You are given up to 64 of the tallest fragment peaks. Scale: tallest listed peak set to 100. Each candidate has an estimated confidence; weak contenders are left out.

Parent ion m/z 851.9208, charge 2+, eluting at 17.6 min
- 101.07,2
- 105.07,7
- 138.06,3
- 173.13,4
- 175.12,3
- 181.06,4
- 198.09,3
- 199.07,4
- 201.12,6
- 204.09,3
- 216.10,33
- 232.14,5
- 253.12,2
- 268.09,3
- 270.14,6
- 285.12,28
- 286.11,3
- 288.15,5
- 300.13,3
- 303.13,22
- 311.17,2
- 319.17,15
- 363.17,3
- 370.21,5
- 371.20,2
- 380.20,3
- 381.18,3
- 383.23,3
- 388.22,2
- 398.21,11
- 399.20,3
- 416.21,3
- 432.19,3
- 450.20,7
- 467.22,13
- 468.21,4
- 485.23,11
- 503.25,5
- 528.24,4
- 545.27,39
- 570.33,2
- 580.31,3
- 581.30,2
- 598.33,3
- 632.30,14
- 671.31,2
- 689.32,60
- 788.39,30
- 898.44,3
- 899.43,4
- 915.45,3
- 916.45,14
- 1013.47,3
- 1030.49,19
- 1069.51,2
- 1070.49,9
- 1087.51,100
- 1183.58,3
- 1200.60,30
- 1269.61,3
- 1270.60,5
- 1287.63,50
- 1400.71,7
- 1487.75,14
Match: SQSLSIGNQVGSPESGR
Reliability: very strong
Chemical formula: C68H115N23O28 | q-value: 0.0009 | Source protein: Acrosin-binding protein (ACRBP, Q8NEB7) | Protein positions: 411-427 | Organism: Homo sapiens | Termini: one end was not made by the enzyme | Residues whose order the peaks leave open: S1-Q2, P13-E14
Explained peaks: imm Q at 101.07, int. SL-CO at 173.13, y1 at 175.12, b2-H2O at 198.09, b2-NH3 at 199.07, int. SL at 201.12, b2 at 216.10, y2 at 232.14, int. SLS-H2O at 270.14, b3-H2O at 285.12, b3-NH3 at 286.11, int. SLS at 288.15, int. GNQ at 300.13, b3 at 303.13, y3 at 319.17, a4 at 388.22, b4-H2O at 398.21, int. GNQV at 399.20, b4 at 416.21, b5-H2O at 485.23, b5 at 503.25, y5-NH3 at 528.24, y5 at 545.27, b6-H2O at 598.33, y6 at 632.30, y7-H2O at 671.31, y7 at 689.32, y8 at 788.39, y9-NH3 at 899.43, b9 at 915.45, y9 at 916.45, y10-NH3 at 1013.47, y10 at 1030.49, y11-H2O at 1069.51, y11-NH3 at 1070.49, y11 at 1087.51, y12-NH3 at 1183.58, y12 at 1200.60, y13-H2O at 1269.61, y13-NH3 at 1270.60, y13 at 1287.63, y14 at 1400.71, y15 at 1487.75

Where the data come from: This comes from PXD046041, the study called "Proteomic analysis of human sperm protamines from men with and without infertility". Material from Homo sapiens was analysed. The sample: material: sperm; extract: acid-extracted protamines, gel bands of protamine 1 and 2. Proteolytic enzyme: trypsin. Data were collected on Orbitrap Fusion Lumos.